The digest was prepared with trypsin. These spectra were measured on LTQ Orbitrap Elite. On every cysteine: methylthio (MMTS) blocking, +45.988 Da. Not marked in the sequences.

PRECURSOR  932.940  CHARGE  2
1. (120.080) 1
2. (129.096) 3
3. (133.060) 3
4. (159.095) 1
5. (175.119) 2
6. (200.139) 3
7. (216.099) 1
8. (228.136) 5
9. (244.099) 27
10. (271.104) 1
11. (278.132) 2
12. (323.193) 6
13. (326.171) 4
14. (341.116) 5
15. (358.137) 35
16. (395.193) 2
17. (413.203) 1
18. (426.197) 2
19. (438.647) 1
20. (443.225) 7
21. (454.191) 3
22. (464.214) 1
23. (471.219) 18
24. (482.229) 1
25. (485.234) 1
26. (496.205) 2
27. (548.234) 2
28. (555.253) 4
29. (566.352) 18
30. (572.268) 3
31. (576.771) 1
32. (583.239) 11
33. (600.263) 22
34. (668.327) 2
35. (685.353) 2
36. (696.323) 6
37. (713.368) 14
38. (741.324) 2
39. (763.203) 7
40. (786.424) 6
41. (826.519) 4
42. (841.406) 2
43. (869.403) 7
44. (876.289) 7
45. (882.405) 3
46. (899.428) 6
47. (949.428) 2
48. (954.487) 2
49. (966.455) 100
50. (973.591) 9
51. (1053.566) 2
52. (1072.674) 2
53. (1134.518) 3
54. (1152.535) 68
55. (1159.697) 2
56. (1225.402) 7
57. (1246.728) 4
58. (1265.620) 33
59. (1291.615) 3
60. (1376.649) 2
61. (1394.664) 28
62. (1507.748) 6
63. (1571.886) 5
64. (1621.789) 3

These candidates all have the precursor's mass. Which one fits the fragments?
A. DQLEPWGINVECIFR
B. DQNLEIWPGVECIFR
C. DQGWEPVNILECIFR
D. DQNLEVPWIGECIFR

Selected: B, DQNLEIWPGVECIFR. The b and y ions that match come to 2 for A, 13 for B, 2 for C and 8 for D.

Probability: 0.99
Fragment ions:
  120.080 F immonium
  175.119 y1+
  200.139 internal NL-CO
  216.099 a2+
  228.136 internal NL
  358.137 b3+
  426.197 y7-H2O++
  443.225 a4+
  454.191 b4-NH3+
  471.219 b4+
  485.234 internal QNLE
  572.268 a5+
  576.771 y9++
  583.239 b5-NH3+
  600.263 b5+
  696.323 b6-NH3+
  869.403 y7+
  882.405 b7-NH3+
  899.428 b7+
  949.428 y8-NH3+
  966.455 y8+
  1134.518 y9-H2O+
  1152.535 y9+
  1265.620 y10+
  1376.649 y11-H2O+
  1394.664 y11+
  1507.748 y12+
  1621.789 y13+